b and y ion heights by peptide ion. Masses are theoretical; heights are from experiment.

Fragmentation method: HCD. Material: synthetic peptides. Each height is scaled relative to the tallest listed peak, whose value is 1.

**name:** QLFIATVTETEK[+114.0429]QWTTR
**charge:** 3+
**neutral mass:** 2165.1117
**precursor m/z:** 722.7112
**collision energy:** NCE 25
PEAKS
175.119	0.05 <y1+>
242.150	0.20 <b2+>
276.167	0.10 <y2+>
377.214	0.18 <y3+>
389.218	0.12 <b3+>
467.249	0.05 <y6++>
502.302	0.01 <b4+>
531.770	0.03 <y7++>
563.294	0.22 <y4+>
582.294	0.13 <y8++>
646.815	0.05 <y9++>
691.352	0.20 <y5+>
697.339	0.25 <y10++>
746.873	0.19 <y11++>
797.397	0.40 <y12++>
832.916	1.00 <y13++>
889.458	0.35 <y14++>
933.490	0.14 <y6+>
962.992	0.54 <y15++>
1019.534	0.05 <y16++>
1062.533	0.09 <y7+>
1163.580	0.17 <y8+>
1292.623	0.06 <y9+>
1393.671	0.11 <y10+>
//

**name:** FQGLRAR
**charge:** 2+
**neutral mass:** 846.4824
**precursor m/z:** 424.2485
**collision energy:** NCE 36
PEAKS
175.119	1.00 <y1+>
246.156	0.52 <y2+>
258.174	0.05 <y4++>
276.134	0.38 <b2+>
286.685	0.33 <y5++>
333.156	0.19 <b3+>
350.714	0.69 <y6++>
402.257	0.07 <y3+>
515.341	0.05 <y4+>
572.363	0.64 <y5+>
602.341	0.29 <b5+>
673.378	0.07 <b6+>
700.421	0.19 <y6+>
//

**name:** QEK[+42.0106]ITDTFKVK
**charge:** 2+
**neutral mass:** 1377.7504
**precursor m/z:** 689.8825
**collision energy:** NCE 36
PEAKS
147.113	0.40 <y1+>
246.181	0.38 <y2+>
258.108	0.07 <b2+>
374.276	0.34 <y3+>
428.214	0.34 <b3+>
476.279	0.19 <y8++>
622.392	0.39 <y5+>
737.419	0.25 <y6+>
838.467	1.00 <y7+>
951.551	0.36 <y8+>
1121.656	0.20 <y9+>
//

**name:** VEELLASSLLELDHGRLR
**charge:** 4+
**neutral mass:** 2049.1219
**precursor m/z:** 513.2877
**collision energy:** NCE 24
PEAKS
229.118	0.27 <b2+>
319.696	0.13 <y5++>
358.161	0.08 <b3+>
370.212	0.11 <y9+++>
377.209	0.04 <y6++>
407.907	0.09 <y10+++>
433.751	0.14 <y7++>
436.918	0.07 <y11+++>
465.928	0.13 <y12+++>
471.245	0.11 <b4+>
489.607	0.07 <y13+++>
498.273	0.55 <y8++>
527.302	0.09 <y14+++>
554.815	1.00 <y9++>
564.997	0.04 <y15+++>
584.329	0.12 <b5+>
608.011	0.05 <y16+++>
611.357	0.28 <y10++>
638.385	0.04 <y5+>
651.025	0.03 <y17+++>
654.873	0.34 <y11++>
655.366	0.32 <b6+>
698.389	0.53 <y12++>
733.907	0.46 <y13++>
742.398	0.03 <b7+>
790.449	0.20 <y14++>
829.430	0.04 <b8+>
846.991	0.04 <y15++>
942.514	0.01 <b9+>
//

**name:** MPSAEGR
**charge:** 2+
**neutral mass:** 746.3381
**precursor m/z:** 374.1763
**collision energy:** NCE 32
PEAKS
175.119	0.07 <y1+>
229.101	0.02 <b2+>
232.140	0.25 <y2+>
308.656	0.37 <y6++>
316.133	0.02 <b3+>
361.183	0.08 <y3+>
432.220	0.25 <y4+>
519.252	1.00 <y5+>
616.305	0.71 <y6+>
//

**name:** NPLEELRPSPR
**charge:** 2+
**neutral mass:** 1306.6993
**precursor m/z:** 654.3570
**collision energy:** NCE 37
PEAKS
175.119	0.53 <y1+>
212.103	0.35 <b2+>
272.172	0.17 <y2+>
325.187	0.36 <b3+>
359.204	0.04 <y3+>
363.224	0.54 <y6++>
427.746	0.38 <y7++>
454.230	0.15 <b4+>
456.257	1.00 <y4+>
492.267	0.12 <y8++>
548.809	0.14 <y9++>
583.272	0.14 <b5+>
597.336	0.65 <y10++>
612.358	0.06 <y5+>
725.442	0.11 <y6+>
852.457	0.18 <b7+>
854.484	0.06 <y7+>
983.527	0.21 <y8+>
1096.611	0.08 <y9+>
1133.595	0.06 <b10+>
//

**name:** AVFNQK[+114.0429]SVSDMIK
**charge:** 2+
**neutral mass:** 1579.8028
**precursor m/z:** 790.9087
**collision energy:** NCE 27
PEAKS
147.113	0.25 <y1+>
171.113	0.18 <b2+>
260.197	0.14 <y2+>
318.181	0.09 <b3+>
391.237	0.12 <y3+>
432.224	0.07 <b4+>
506.264	0.15 <y4+>
560.283	0.13 <b5+>
575.300	0.17 <y9++>
593.296	0.34 <y5+>
595.794	0.04 <b10++>
632.322	0.37 <y10++>
692.365	0.17 <y6+>
705.856	1.00 <y11++>
755.390	0.09 <y12++>
779.397	0.75 <y7+>
802.421	0.13 <b6+>
889.453	0.04 <b7+>
988.521	0.05 <b8+>
1021.535	0.48 <y8+>
1149.593	0.19 <y9+>
1190.580	0.05 <b10+>
1263.636	0.28 <y10+>
1321.620	0.07 <b11+>
1410.705	0.16 <y11+>
1434.705	0.05 <b12+>
//

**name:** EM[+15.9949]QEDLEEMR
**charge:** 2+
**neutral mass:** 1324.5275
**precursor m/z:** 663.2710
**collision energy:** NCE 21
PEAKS
175.119	0.28 <y1+>
277.085	0.30 <b2+>
306.159	0.52 <y2+>
405.144	0.06 <b3+>
435.202	0.85 <y3+>
525.232	0.42 <y8++>
534.186	0.05 <b4+>
564.245	1.00 <y4+>
598.750	0.14 <y9++>
649.213	0.05 <b5+>
677.329	0.50 <y5+>
762.297	0.02 <b6+>
792.356	0.94 <y6+>
891.340	0.05 <b7+>
921.398	0.60 <y7+>
1049.457	0.63 <y8+>
//

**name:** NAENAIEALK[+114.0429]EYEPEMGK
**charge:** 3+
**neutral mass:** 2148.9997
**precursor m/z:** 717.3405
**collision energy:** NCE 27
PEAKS
147.113	0.16 <y1+>
186.087	0.64 <b2+>
204.134	0.23 <y2+>
315.130	0.45 <b3+>
335.175	0.21 <y3+>
429.173	0.08 <b4+>
464.217	0.04 <y4+>
500.210	0.14 <b5+>
561.270	1.00 <y5+>
612.782	0.36 <y9++>
669.324	0.14 <y10++>
690.313	0.39 <y6+>
704.842	0.21 <y11++>
769.364	0.23 <y12++>
813.374	0.11 <b8+>
825.906	0.31 <y13++>
853.376	0.42 <y7+>
861.424	0.26 <y14++>
918.446	0.33 <y15++>
926.458	0.55 <b9+>
973.944	0.10 <b16++>
982.419	0.64 <y8+>
982.967	0.54 <y16++>
1018.486	0.08 <y17++>
1224.557	0.28 <y9+>
1337.641	0.13 <y10+>
1408.678	0.11 <y11+>
1537.720	0.14 <y12+>
//